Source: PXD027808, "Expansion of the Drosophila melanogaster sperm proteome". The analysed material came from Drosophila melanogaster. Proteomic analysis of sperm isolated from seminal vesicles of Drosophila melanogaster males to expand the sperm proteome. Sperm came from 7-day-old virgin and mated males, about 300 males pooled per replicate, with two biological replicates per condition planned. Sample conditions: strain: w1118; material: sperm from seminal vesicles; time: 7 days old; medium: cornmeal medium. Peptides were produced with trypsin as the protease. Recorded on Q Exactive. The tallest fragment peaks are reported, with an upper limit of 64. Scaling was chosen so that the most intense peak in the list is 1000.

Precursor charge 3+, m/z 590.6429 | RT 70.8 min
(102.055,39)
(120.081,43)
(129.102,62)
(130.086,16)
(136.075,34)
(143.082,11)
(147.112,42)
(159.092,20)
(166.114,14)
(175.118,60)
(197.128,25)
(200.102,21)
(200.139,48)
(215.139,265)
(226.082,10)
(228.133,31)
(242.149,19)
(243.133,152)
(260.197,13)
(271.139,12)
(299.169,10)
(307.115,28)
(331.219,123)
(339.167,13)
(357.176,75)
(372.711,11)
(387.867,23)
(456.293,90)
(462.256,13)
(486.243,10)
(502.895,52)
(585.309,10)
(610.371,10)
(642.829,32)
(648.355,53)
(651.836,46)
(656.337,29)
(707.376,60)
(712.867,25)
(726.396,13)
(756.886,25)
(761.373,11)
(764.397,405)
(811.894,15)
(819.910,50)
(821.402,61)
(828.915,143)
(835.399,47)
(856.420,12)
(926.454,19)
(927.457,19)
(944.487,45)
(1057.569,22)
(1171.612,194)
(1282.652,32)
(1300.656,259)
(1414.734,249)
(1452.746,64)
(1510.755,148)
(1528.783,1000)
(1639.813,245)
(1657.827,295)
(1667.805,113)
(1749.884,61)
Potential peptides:
1. LENLENLAEQLGDRR (0.99)
Modifications: none
Elemental formula: C73H124N24O27
Calculated monoisotopic mass: 1768.9068 Da
Precursor mass error: +0.1 ppm
Explained intensity: 48%
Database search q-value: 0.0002
Taxon: Drosophila melanogaster
Annotated peaks: 175.118 y1; 331.219 y2; 166.114 y2²⁺; 372.711 y6²⁺; 944.487 y8; 1057.569 y9; 1171.612 y10; 1300.656 y11; 707.376 y12²⁺; 764.397 y13²⁺; 828.915 y14²⁺; 243.133 b2; 357.176 b3; 486.243 y4-NH3; 726.396 y6-H2O; 856.420 y7-NH3; 927.457 y8-NH3; 1282.652 y11-H2O; 1510.755 y13-NH3; 1639.813 y14-NH3; 819.910 y14-H2O²⁺; 339.167 b3-H2O; 215.139 a2; 200.139 int NL-CO; 228.133 int NL; 242.149 int QL; 299.169 int NLA; 102.055 immonium E